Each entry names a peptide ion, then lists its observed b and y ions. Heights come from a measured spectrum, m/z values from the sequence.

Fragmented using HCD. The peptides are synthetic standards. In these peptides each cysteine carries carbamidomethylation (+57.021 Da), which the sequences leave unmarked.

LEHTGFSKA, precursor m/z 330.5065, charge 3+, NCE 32
[218.1499 999] y2
[305.1819 978] y3
[610.3195 850] y6
[509.2718 583] y5
[243.1339 288] b2
[374.1928 282] y7(2+)
[380.1928 258] b3
[452.2504 252] y4

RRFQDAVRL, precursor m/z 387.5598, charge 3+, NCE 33
[352.1854 999] b5(2+)
[458.3085 528] y4
[387.7039 407] b6(2+)
[573.3355 326] y5
[387.2714 311] y3
[460.2779 277] b3
[437.2381 232] b7(2+)
[157.1084 129] b2(2+)
[132.1019 127] y1
[288.2030 124] y2
[294.6719 63] b4(2+)
[701.3940 57] y6
[848.4625 56] y7
[502.7854 37] y8(2+)
[230.6426 29] b3(2+)

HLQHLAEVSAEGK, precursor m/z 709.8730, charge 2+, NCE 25
[251.1503 999] b2
[1168.5957 865] y11
[1040.5371 530] y10
[790.3941 474] y8
[204.1343 473] y2
[641.3435 381] y12(2+)
[629.3518 279] b5
[1215.6117 279] b11
[491.2460 247] y5
[590.3144 224] y6
[928.4999 221] b8
[147.1128 214] y1
[379.2088 202] b3
[903.4782 188] y9
[829.4315 131] b7
[636.8202 126] b12(2+)
[516.2678 107] b4
[719.3570 81] y7
[584.8015 81] y11(2+)
[404.2140 62] y4